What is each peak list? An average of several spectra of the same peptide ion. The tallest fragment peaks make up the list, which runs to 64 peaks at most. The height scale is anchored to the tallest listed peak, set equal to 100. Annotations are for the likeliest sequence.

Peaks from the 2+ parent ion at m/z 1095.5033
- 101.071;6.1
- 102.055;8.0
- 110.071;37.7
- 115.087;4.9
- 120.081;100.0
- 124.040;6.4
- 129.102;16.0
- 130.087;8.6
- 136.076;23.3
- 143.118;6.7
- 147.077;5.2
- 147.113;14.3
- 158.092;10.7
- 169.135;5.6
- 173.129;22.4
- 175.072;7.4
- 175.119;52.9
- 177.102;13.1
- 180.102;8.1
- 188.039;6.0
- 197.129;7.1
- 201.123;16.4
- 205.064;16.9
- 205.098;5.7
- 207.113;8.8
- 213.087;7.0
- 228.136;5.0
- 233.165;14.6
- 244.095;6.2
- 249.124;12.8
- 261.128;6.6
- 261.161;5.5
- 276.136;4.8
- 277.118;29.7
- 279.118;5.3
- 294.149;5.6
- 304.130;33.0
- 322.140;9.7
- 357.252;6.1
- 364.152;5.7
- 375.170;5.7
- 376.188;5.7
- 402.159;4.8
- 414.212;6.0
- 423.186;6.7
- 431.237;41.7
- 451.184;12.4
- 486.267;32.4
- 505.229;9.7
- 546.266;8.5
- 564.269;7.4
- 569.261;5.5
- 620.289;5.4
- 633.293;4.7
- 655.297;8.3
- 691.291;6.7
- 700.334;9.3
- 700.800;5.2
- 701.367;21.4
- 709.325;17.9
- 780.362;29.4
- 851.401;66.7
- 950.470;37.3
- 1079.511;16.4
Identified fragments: 175.12: y1 +R | 431.24: y4 +QGA | 546.27: y5 +D | 709.33: y6 +Y | 780.36: y7 +A | 851.40: y8 +A | 950.47: y9 +V | 1079.51: y10 +E | 158.09: y1-NH3 | 414.21: y4-NH3 | 700.33: b6-NH3 | 175.07: a2 | 244.10: internal DQ | 249.12: internal FE-CO | 277.12: internal FE | 364.15: internal SFE | 376.19: internal FEV | 101.07: Imm-Q | 102.06: Imm-E | 120.08: Imm-F | 136.08: Imm-Y
Candidate sequences:
1) DSTRTRC(+57.02)SFEVAAYDQGAR [probable]
Elemental formula: C89H140N30O33S; Calculated mass: 2188.9920 Da; Matched intensity: 53%; Bond coverage: 8 of 18; Source protein: Ornithine carbamoyltransferase subunit I (argI, P04391); Species: Escherichia coli; Stretches of unproven order: D1-F9, Q16-A18

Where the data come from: Sample: Escherichia coli. Method used for fragmentation: HCD.